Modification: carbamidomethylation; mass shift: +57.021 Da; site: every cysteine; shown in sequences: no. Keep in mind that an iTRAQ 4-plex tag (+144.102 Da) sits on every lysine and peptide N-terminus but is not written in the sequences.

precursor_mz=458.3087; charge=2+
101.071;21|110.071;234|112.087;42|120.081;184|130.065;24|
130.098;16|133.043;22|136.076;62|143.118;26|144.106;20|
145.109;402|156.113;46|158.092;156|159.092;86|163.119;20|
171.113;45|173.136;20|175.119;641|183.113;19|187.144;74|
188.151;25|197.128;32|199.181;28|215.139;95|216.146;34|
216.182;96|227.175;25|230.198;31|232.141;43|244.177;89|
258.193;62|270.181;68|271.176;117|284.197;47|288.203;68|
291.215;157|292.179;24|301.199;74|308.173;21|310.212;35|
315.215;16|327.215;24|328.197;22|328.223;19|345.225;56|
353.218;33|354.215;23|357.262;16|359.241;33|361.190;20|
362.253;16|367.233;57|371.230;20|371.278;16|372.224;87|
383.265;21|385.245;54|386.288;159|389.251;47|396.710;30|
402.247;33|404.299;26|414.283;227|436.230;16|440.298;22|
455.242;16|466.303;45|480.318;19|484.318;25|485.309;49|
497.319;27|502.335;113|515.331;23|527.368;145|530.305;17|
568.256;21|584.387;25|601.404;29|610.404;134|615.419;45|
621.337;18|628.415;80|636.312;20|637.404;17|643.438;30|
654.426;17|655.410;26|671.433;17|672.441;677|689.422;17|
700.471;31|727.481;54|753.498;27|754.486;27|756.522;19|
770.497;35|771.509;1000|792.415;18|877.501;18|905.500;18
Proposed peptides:
1) VGILTLR - confident
Modifications: only the fixed ones; Theoretical neutral mass: 914.6035 Da; Precursor mass error: -0.7 ppm; Intensity explained: 54%; Cleavages seen: 6 of 6; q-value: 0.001; Protein: THO complex subunit 5 homolog (Thoc5, Q8BKT7); Organism: Mus musculus; Measured neutral mass: 914.603 Da; Residues whose order the peaks leave open: none
Ion assignments: 672.441 (y6), 175.119 (y1), 145.109 (intact tag), 414.283 (b3), 386.288 (a3), 158.092 (y1-NH3), 527.368 (b4), 610.404 (b5-H2O), 271.176 (y2-NH3), 502.335 (y4), 216.182 (a1), 215.139 (internal-LT), 244.177 (b1), 372.224 (y3-NH3), 628.415 (b5), 187.144 (internal-LT-CO), 301.199 (b2), 288.203 (y2), 385.245 (internal-GILT), 485.309 (y4-NH3), 284.197 (internal-GIL), 389.251 (y3), 171.113 (internal-GI), 615.419 (y5), 112.087 (imm. R-NH3), 310.212 (internal-ILT-H2O), 197.128 (internal-LT-H2O), 199.181 (internal-IL-CO), 655.410 (y6-NH3), 143.118 (internal-GI-CO), 227.175 (internal-IL), 328.223 (internal-ILT), 654.426 (y6-H2O)

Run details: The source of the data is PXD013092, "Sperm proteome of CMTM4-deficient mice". The analysed material came from Mus musculus. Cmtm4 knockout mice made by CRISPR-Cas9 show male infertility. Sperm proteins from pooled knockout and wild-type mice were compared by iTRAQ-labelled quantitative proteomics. Experimental condition: material: sperm; itraq mix: Cmtm4 knockout and wild type. Digestion enzyme: trypsin. Instrument for these spectra: Q Exactive.